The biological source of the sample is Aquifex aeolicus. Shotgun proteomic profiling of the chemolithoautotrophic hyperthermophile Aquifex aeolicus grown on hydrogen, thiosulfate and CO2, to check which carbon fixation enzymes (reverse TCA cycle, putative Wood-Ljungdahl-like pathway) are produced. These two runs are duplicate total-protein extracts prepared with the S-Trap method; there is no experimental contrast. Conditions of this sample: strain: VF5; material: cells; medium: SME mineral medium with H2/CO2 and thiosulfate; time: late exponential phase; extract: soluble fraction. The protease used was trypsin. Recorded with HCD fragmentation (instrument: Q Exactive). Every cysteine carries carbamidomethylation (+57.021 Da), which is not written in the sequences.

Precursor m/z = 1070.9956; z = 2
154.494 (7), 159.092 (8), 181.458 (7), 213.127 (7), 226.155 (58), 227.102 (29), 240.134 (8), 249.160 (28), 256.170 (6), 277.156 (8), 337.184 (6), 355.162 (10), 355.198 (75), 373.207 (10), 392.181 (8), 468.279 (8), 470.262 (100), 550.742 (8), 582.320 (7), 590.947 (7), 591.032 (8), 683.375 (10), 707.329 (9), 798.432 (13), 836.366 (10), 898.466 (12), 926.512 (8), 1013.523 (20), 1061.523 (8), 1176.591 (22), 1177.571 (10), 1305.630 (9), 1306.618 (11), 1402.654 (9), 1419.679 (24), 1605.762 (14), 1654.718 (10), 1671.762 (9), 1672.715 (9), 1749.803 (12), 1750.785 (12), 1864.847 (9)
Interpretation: LYDGSWNEYSQTNLPKEP
Chance of being right: 99%
Modified residues: none
Molecular formula: C96H137N23O33
Mass error: +0.8 ppm
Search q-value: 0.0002
Order taken from the database: L1-Y2, G4-S5, T12-L14, K16-P18
Explained peaks:
| m/z | ion |
|---|---|
| 159.092 | W immonium |
| 226.155 | internal PK |
| 227.102 | y2-H2O |
| 249.160 | a2 |
| 277.156 | b2 |
| 355.198 | y3-H2O |
| 373.207 | y3 |
| 392.181 | b3 |
| 468.279 | internal LPKE |
| 470.262 | y4 |
| 798.432 | y7 |
| 836.366 | b7 |
| 926.512 | y8 |
| 1013.523 | y9 |
| 1176.591 | y10 |
| 1305.630 | y11 |
| 1402.654 | y12-NH3 |
| 1419.679 | y12 |
| 1605.762 | y13 |
| 1654.718 | b14-NH3 |
| 1671.762 | b14 |
| 1749.803 | y15 |
| 1750.785 | b15-H2O |
| 1864.847 | y16 |